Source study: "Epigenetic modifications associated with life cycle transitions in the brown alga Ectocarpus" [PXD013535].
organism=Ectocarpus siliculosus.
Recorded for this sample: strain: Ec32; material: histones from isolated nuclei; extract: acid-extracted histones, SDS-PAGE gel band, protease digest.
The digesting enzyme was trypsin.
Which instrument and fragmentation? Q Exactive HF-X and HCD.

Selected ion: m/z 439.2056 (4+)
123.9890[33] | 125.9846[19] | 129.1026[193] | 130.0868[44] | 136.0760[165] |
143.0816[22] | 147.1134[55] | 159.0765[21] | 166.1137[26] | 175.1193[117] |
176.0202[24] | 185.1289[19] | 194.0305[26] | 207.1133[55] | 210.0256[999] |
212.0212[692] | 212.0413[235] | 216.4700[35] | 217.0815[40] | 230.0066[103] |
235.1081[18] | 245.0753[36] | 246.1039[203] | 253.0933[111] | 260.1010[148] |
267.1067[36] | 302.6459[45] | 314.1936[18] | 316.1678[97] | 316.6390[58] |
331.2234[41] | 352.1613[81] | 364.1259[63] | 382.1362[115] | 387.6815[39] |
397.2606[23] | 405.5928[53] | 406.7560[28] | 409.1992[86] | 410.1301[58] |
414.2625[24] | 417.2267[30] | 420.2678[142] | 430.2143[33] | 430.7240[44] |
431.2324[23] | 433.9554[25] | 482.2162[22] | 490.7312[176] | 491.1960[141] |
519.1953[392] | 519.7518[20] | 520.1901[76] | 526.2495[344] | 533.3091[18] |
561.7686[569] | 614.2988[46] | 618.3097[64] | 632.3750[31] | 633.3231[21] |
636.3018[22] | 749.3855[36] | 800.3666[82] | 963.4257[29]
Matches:
1) HDEHIAAYGEGNERR (secure, 99%)
Formula: C72H108N26O26
Monoisotopic mass: 1752.7928 Da
Matched intensity: 45%
Bond coverage: 10 of 14
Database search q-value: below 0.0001
Neutral mass: 1752.793 Da
Order not fixed by the main ion series: H1-D2, G9-E10, G11-E13
Interpreted peaks: 561.7686 is y(10)++, 519.1953 is b(4), 526.2495 is y(9)++, 490.7312 is y(8)++, 136.0760 is immonium Y, 260.1010 is b(4)++, 175.1193 is y(1), 382.1362 is b(3), 253.0933 is b(2), 316.1678 is y(5)++, 409.1992 is y(7)++, 800.3666 is y(7)-NH3, 352.1613 is b(6)++, 618.3097 is y(11)++, 364.1259 is b(3)-H2O, 614.2988 is y(5)-NH3, 331.2234 is y(2), 217.0815 is int(DE-CO), 387.6815 is b(7)++, 267.1067 is int(EH), 245.0753 is int(DE), 963.4257 is y(8)-NH3, 166.1137 is y(2)++, 482.2162 is y(8)-NH3++, 143.0816 is int(AA), 185.1289 is int(IA), 314.1936 is y(2)-NH3, 235.1081 is b(6)+++